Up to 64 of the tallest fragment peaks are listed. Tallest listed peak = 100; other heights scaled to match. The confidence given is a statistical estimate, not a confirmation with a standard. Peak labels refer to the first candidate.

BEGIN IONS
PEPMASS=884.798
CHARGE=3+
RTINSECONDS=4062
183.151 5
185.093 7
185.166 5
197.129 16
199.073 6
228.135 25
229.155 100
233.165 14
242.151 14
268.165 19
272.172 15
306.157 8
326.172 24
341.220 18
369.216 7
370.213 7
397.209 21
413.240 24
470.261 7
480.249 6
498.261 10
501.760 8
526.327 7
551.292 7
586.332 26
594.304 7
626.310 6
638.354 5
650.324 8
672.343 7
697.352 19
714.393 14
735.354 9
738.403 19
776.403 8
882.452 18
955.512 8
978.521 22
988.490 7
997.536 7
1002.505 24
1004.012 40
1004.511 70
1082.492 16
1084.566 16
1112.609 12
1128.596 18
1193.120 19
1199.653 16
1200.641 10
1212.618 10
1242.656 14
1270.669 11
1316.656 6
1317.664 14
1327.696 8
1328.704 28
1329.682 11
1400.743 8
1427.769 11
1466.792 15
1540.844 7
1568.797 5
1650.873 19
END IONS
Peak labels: [(229.155, "y2 +PL"), (413.240, "y4 +PS"), (526.327, "y5 +L"), (738.403, "y7 +PD"), (997.536, "y9 +MK"), (1084.566, "y10 +S"), (1270.669, "y12 +SV"), (1466.792, "y14 +PV"), (1650.873, "y16 +PS"), (978.521, "y19++ +PAH"), (1128.596, "y22++ +TAQ"), (1193.120, "y23++ +E"), (1242.656, "y24++ +V"), (268.165, "b3 +APV"), (397.209, "b4 +E"), (498.261, "b5 +T"), (697.352, "b7 +AQ"), (1002.505, "b10 +PAH"), (501.760, "b10++"), (1568.797, "b16"), (1212.618, "b24++"), (480.249, "b5-H2O"), (551.292, "b6-H2O"), (776.403, "b8-H2O"), (369.216, "a4"), (470.261, "a5"), (185.093, "int(PS)"), (197.129, "int(PV)"), (306.157, "int(PAH)"), (326.172, "int(PVE)")]
Top hit: APVETAQPAHPSPVSVSMKPDLPSPL
Certainty: 99%
Elemental formula: C118H190N30O37S | Backbone bonds with an ion: 14 of 25 | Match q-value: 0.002 | Protein: Msx2-interacting protein (Spen, Q62504) | Position in protein: 3402-3427 | Observed mass: 2651.372 Da | Specificity: one end was not made by the enzyme

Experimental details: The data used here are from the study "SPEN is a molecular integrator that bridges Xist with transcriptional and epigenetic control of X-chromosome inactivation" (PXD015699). Sample organism: Mus musculus. Conditions of this sample: material: nuclear extract; extract: GFP-trap immunoprecipitate. Proteolytic enzyme: trypsin. Fragmentation was carried out by HCD, with Q Exactive HF-X as the instrument.